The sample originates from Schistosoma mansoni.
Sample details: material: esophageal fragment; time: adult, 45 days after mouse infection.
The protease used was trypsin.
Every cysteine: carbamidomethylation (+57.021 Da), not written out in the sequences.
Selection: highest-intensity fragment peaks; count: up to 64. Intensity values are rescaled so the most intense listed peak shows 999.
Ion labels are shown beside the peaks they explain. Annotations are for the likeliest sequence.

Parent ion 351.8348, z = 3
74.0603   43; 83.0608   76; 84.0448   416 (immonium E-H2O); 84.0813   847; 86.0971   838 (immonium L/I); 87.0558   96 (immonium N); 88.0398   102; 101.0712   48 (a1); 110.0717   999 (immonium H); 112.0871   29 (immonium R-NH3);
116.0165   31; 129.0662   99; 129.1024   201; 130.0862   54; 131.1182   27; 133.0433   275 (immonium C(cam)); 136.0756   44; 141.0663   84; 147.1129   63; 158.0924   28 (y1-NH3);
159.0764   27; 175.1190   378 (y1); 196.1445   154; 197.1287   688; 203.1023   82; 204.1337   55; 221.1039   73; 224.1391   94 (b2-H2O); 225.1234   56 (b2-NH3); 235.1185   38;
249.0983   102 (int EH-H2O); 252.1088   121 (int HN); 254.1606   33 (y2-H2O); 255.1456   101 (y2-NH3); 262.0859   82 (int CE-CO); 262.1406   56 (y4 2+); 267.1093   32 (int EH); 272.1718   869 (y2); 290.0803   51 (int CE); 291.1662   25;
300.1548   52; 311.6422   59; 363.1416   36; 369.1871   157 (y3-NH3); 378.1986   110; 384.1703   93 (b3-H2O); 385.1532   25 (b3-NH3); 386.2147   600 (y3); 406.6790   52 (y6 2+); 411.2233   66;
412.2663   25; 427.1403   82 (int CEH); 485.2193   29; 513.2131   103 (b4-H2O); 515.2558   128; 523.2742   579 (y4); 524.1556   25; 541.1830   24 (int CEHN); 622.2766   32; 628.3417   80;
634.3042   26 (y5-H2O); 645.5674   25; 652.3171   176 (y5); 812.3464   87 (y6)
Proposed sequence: QLCEHNPR
Posterior probability: 0.99
Mods: only the fixed ones | Formula: C42H68N16O14S | Calculated mass: 1052.4822 Da | Error: +0.4 ppm | Share of listed intensity explained: 66% | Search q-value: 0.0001 | Protein: T-complex protein 1 subunit epsilon (G4VF75) | Organism: Schistosoma mansoni | Observed mass: 1052.483 Da
Probable second peptide in the scan: KGEIIHSSGK/3 at m/z 352.53, with y1 147.1129, y2 204.1337, y3 291.1662, y4 378.1986, y5 515.2558, y6 628.3417